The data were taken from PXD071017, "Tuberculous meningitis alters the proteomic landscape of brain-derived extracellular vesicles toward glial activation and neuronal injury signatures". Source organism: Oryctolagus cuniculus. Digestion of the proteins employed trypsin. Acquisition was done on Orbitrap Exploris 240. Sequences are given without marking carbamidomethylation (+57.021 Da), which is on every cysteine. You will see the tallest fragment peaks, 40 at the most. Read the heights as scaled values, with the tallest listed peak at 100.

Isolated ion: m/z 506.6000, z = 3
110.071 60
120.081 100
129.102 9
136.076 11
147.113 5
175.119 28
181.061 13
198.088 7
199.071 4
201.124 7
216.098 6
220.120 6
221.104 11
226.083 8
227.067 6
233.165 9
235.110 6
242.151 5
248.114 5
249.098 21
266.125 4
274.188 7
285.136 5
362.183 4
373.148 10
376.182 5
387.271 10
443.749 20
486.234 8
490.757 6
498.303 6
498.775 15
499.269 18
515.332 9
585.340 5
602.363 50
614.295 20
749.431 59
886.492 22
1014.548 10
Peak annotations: 175.119 y1+; 274.188 y2+; 387.271 y3+; 515.332 y4+; 602.363 y5+; 749.431 y6+; 886.492 y7+; 443.749 y7++; 1014.548 y8+; 498.303 y4-NH3+; 585.340 y5-NH3+; 498.775 y8-H2O++; 499.269 y8-NH3++; 226.083 b2-H2O+; 227.067 b2-NH3+; 373.148 b3-H2O+; 486.234 b4-H2O+; 614.295 b5-H2O+; 376.182 b6-H2O++; 216.098 a2+; 235.110 internal FS; 242.151 internal IQ; 266.125 internal QH; 285.136 internal HF; 110.071 immonium H; 120.081 immonium F
Ranking:
#1 QDFIQHFSQIVR, 0.99
PTMs: none | Calculated monoisotopic mass: 1516.7787 Da | Precursor error: -0.3 ppm | Explained intensity: 81% | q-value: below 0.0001 | Organism: Oryctolagus cuniculus